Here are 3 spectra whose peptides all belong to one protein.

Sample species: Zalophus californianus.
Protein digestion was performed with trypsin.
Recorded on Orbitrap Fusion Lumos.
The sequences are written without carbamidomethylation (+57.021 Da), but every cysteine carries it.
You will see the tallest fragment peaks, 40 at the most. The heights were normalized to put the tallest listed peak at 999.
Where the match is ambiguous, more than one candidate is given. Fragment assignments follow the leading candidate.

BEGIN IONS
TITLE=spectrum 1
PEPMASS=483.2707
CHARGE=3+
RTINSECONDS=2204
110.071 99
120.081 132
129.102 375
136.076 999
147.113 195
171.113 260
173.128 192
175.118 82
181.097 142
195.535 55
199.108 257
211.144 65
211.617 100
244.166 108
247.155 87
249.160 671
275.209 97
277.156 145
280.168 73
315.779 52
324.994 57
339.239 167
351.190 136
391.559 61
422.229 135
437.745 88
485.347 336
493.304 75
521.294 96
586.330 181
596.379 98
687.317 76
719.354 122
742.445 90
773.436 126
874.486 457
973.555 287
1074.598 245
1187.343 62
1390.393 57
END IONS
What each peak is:
- y1 +K, 147.113
- y2 +K, 275.209
- y4 +PL, 485.347
- y6 +CQ, 773.436
- y7 +T, 874.486
- y7^2+, 437.745
- y8 +V, 973.555
- y9 +T, 1074.598
- y10^2+ +P, 586.330
- b2 +IY, 277.156
- y1-18, 129.102
- y5-17, 596.379
- a2, 249.160
- int PT-28, 171.113
- int PT-18, 181.097
- int PT, 199.108
- int PL, 211.144
- int PLK, 339.239
- int PTVTCQ, 687.317
- imm(Y), 136.076
Sequence: IYPTVTCQPLKK - 99%

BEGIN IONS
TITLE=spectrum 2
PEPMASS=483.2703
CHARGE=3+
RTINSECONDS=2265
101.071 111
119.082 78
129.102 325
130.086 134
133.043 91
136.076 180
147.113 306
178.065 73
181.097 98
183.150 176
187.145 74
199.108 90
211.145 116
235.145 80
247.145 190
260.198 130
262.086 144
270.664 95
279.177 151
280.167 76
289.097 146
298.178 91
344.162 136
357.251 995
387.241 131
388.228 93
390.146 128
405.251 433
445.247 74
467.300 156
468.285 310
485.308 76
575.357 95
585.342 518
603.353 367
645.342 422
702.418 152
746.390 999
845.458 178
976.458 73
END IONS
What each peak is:
- y1 +K, 147.113
- y2 +L, 260.198
- y3 +P, 357.251
- y4 +Q, 485.308
- y5 +C, 645.342
- y6 +T, 746.390
- y7 +V, 845.458
- b3 +KIY, 405.251
- b5 +PT, 603.353
- b6 +V, 702.418
- y1-18, 129.102
- y1-17, 130.086
- y4-18, 467.300
- y4-17, 468.285
- b3-18, 387.241
- b3-17, 388.228
- b5-18, 585.342
- a5, 575.357
- int PT-18, 181.097
- int PL-28, 183.150
- int PT, 199.108
- int PL, 211.145
- int TC, 262.086
- int PTV-18, 280.167
- int CQ, 289.097
- int PTV, 298.178
- int TCQ, 390.146
- imm(Q), 101.071
- imm(C(cam)), 133.043
- imm(Y), 136.076
Sequence: KIYPTVTCQPLK - 99%

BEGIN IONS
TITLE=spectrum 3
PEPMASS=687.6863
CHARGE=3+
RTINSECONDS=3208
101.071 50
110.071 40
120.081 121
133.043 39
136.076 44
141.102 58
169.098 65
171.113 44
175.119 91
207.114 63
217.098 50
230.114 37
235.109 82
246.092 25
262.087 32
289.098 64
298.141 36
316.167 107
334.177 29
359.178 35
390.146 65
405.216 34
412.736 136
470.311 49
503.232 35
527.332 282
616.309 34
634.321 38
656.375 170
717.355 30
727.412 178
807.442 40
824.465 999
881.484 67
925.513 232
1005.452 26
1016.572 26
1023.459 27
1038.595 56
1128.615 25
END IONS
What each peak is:
- y1 +R, 175.119
- y4 +PVV, 470.311
- y5 +G, 527.332
- y6 +E, 656.375
- y7 +A, 727.412
- y8 +P, 824.465
- y8^2+, 412.736
- y9 +T, 925.513
- y10 +I, 1038.595
- b2 +FS, 235.109
- b3 +V, 334.177
- b4 +A, 405.216
- b6 +TQ, 634.321
- b9 +TCQ, 1023.459
- y8-17, 807.442
- b2-18, 217.098
- b3-18, 316.167
- b6-18, 616.309
- b7-18, 717.355
- b9-18, 1005.452
- a2, 207.114
- int PA-28, 141.102
- int PA, 169.098
- int VA, 171.113
- int TQ, 230.114
- int TC, 262.087
- int CQ, 289.098
- int PAE, 298.141
- int QTC, 390.146
- int TCQI, 503.232
- imm(Q), 101.071
- imm(F), 120.081
- imm(C(cam)), 133.043
Sequence: FSVATQTCQITPAEGPVVR - 99%

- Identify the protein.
  Thiol proteinase inhibitor (KNG1, A0A6J2CFX9).

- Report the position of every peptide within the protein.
  FSVATQTCQITPAEGPVVR (118-136), KIYPTVTCQPLK (362-373), IYPTVTCQPLKK (363-374).

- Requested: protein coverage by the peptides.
  32 of 622 residues covered (5%).